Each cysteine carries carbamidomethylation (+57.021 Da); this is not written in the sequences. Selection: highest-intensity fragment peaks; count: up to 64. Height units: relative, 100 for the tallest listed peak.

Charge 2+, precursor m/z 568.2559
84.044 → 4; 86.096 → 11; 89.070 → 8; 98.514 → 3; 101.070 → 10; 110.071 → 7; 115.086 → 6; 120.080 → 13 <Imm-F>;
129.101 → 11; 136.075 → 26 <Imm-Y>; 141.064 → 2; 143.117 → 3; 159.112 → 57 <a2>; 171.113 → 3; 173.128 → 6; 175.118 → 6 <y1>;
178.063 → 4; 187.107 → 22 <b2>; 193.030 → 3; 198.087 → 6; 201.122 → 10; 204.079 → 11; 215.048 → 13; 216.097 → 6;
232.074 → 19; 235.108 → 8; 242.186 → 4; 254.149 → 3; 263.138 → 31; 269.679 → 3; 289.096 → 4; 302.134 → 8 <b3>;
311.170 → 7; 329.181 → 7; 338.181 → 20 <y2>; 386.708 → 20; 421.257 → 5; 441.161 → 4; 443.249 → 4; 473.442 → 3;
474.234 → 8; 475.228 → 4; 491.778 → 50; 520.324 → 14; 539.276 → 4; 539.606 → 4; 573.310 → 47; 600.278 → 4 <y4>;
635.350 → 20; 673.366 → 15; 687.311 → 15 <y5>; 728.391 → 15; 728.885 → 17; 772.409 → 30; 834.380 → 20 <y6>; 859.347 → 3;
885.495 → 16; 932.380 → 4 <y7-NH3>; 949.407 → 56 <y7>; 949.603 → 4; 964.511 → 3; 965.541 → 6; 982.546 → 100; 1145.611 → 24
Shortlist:
1. SVDFSFDYR | 99%
Mods: none
Chemical formula: C52H70N12O17
Calculated monoisotopic mass: 1134.4982 Da
Precursor error: -0.8 ppm
Share of listed intensity explained: 28%
Bonds covered: 6 of 8
From protein: Protein disulfide-isomerase A4 (PDIA4, P13667)
Protein's organism: Homo sapiens
Measured neutral mass: 1134.497 Da

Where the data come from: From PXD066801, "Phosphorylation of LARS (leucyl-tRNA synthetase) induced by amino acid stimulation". The origin of the sample is Homo sapiens. Sample conditions: strain: HEK293T; material: cells; genotype: overexpression of FLAG-tagged LARS; extract: anti-FLAG affinity purification, in-gel digest of LARS band. The peptides come from proteins digested with trypsin. Instrument of acquisition: Orbitrap Eclipse.